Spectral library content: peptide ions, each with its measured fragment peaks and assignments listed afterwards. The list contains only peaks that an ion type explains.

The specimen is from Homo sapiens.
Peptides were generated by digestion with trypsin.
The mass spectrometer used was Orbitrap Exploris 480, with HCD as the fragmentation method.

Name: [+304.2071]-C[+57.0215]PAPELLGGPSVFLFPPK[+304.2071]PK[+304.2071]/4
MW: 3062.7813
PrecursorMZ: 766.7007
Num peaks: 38
120.0805 89 imm(F)
157.0970 31 int. PS-CO
167.0812 67 int. PS-H2O
185.0918 45 int. PS
199.1074 39 int. PE-CO
227.1022 172 int. PE
233.1644 48 int. FL-CO
247.1436 21 int. VF
261.1590 48 int. FL
266.1494 57 int. PAP
284.1599 38 int. PSV
305.2136 56 intact tag
340.1859 70 int. PEL
392.2642 58 y5+++
431.2283 32 int. PSVF
451.3192 75 y1
465.2442 228 b1
490.8404 29 y3++
530.3613 34 y2-H2O
539.3665 133 y4++
548.3717 226 y2
587.8928 999 y5++
605.3400 44 a3
627.4137 89 int. PPK[+304.2071]
633.3339 491 b3
661.4267 253 y6++
717.9681 21 y7++
774.4810 31 int. FPPK[+304.2071]
791.5048 61 y8++
859.4284 336 b5
972.5127 216 b6
980.6714 47 y3
1077.7267 107 y4
1085.5967 132 b7
1142.6189 101 b8
1174.7782 310 y5
1199.6390 114 b9
1321.8499 32 y6
Probability correct: 99%

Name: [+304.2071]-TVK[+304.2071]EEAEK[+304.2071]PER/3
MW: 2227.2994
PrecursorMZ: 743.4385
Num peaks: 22
175.1186 999 y1
305.2140 398 intact tag
401.2128 450 y3
406.2612 214 b1
417.2609 253 y4++
505.3307 143 b2
533.8388 90 b4++
581.8250 117 y7++
698.4051 144 b7++
737.4333 128 precursor-H2O+++
737.7633 605 precursor-NH3+++
833.5161 486 y4
862.4938 158 y9++
912.0305 161 y10++
914.5503 122 b8++
937.6393 88 b3
962.5515 313 y5
1033.5914 407 y6
1145.6013 113 y7-NH3
1162.6360 321 y7
1291.6796 211 y8
1395.7953 130 b7
Probability correct: 99%

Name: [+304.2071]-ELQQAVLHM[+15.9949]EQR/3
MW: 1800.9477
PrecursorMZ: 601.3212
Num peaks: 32
110.0710 677 imm(H)
112.0866 81 imm(R-NH3)
158.0921 139 y1-NH3
175.1185 766 y1
242.1494 125 int. LQ
251.1495 93 int. LH
303.1768 422 y2
305.2137 217 intact tag
326.6609 273 y5-CH4SO++
358.6599 141 y5++
432.2192 156 y3
434.2559 915 b1
515.2562 407 y4-CH4SO
519.3452 111 a2
547.3398 986 b2
579.2543 132 y4
647.4016 76 a3
652.3146 731 y5-CH4SO
675.3981 999 b3
716.3128 316 y5
765.3984 741 y6-CH4SO
803.4565 332 b4
829.3973 303 y6
857.4666 123 b5-NH3
864.4662 456 y7-CH4SO
874.4941 511 b5
928.4640 120 y7
935.5027 339 y8-CH4SO
973.5621 265 b6
999.5027 102 y8
1063.5630 184 y9-CH4SO
1086.6453 97 b7
Probability correct: 99%